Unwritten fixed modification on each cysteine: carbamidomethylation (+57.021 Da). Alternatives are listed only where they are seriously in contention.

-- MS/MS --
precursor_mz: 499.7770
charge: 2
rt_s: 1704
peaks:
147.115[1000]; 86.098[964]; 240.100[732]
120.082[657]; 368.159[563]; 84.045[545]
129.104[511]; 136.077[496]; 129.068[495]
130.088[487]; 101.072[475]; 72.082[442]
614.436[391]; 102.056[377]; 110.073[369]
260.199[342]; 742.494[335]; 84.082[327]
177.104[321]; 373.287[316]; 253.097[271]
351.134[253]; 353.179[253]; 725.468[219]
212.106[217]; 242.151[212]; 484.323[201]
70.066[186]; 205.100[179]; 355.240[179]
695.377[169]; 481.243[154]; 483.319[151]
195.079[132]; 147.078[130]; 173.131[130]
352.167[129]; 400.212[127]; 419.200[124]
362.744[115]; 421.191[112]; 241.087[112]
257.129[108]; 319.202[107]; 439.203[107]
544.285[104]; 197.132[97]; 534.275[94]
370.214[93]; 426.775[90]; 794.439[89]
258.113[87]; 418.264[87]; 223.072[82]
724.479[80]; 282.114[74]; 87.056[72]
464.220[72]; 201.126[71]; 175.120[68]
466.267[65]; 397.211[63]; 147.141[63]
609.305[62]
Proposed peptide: GFVNYVTAK [high, 98%]
Chemical formula: C47H71N11O13; Calculated mass: 997.5233 Da; Intensity explained: 32%; Cleavages seen: 5 of 8; Taxon: Homo sapiens; Specificity: one end was not made by the enzyme
Interpreted peaks: 72.082 (Imm-V), 84.082 (Imm-K-NH3), 87.056 (Imm-N), 120.082 (Imm-F), 129.104 (y1-H2O), 130.088 (y1-NH3), 136.077 (Imm-Y), 147.115 (y1), 177.104 (a2), 201.126 (y2-NH3), 205.100 (b2), 319.202 (y3), 418.264 (y4), 695.377 (y6), 794.439 (y7)

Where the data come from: Taxonomy: Homo sapiens. Digestion: trypsin. The spectra come from Q Exactive, and fragmentation was by HCD.